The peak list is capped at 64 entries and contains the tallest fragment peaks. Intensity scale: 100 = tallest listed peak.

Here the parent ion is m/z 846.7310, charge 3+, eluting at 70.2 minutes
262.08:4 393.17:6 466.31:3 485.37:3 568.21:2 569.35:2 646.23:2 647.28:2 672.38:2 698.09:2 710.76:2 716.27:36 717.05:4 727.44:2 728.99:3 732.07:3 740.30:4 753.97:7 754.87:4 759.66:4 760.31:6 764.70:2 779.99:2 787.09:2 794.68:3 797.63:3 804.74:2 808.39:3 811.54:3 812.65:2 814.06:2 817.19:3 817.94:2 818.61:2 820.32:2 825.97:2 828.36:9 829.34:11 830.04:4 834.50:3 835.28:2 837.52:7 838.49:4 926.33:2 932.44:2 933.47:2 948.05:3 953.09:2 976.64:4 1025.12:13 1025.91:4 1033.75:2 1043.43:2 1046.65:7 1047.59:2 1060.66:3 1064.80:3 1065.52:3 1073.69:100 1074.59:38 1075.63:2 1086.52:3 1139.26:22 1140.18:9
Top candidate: NM[Oxidation]MPPPNQRPSPDQPFPLSTDR
Reliability: probable
Runners-up: none in contention
Molecular formula: C108H168N32O35S2; Backbone bonds with an ion: 7 of 21; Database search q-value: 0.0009
Fragment assignments: b2 (262.08), b3 (393.17), y19^3 (716.27), y13^2 (728.99), y8 (932.44), y17^2 (976.64), y18^2 (1025.12), y9 (1060.66), y19^2 (1073.69), y20^2 (1139.26)

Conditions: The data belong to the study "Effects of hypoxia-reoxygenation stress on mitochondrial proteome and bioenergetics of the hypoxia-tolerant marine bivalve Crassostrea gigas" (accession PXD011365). Sample source (organism): Magallana gigas. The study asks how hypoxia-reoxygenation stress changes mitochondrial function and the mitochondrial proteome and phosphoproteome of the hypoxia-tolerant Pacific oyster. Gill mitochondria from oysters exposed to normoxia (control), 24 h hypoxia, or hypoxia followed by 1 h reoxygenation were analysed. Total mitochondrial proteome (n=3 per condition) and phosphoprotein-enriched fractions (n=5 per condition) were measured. Sample details: material: gill mitochondria; extract: phosphoprotein-enriched mitochondrial proteins. Protein digestion was performed with trypsin. Fragment ions were generated by CID. Expect fragment mass errors of up to 0.5 m/z.